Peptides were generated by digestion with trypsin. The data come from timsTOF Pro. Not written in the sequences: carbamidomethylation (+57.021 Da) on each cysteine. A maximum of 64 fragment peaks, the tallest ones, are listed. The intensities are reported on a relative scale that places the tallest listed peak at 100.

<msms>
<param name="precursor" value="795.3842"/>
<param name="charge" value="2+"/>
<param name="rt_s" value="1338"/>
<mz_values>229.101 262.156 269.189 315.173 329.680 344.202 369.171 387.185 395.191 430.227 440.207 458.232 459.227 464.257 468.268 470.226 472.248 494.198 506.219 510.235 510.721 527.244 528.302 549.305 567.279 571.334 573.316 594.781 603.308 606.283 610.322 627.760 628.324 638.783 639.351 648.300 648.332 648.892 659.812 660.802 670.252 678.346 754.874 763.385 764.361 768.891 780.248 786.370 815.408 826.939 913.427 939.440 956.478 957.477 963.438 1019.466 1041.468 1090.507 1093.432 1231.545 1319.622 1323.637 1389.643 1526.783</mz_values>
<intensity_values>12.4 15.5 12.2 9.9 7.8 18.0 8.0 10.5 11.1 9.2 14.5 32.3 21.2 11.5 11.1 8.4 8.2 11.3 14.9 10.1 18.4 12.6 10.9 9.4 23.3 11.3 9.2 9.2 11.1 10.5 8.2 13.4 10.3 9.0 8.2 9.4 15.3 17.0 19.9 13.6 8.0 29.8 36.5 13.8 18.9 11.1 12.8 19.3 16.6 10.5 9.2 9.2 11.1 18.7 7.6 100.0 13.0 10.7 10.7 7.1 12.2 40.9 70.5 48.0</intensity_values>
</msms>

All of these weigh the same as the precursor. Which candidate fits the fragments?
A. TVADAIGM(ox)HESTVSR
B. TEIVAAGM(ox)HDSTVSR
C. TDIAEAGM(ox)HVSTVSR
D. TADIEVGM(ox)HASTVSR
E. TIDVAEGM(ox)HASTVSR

Choose A, TVADAIGM(ox)HESTVSR. Matched b and y ions per candidate: 12 for A, 3 for B, 3 for C, 3 for D and 4 for E.

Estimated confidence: near certain
Marked peaks: 1019.466 [y9]; 1389.643 [y13]; 458.232 [b5]; 678.346 [y6]; 659.812 [y12^2+]; 786.370 [precursor-H2O^2+]; 344.202 [y3-NH3]; 815.408 [y7]; 262.156 [y2]; 440.207 [b5-H2O]; 763.385 [precursor-CH4SO^2+]; 1041.468 [b10]; 387.185 [b4]; 606.283 [b12-H2O^2+]; 628.324 [b7]; 510.235 [y9^2+]; 549.305 [y5]; 610.322 [b7-H2O]; 369.171 [b4-H2O]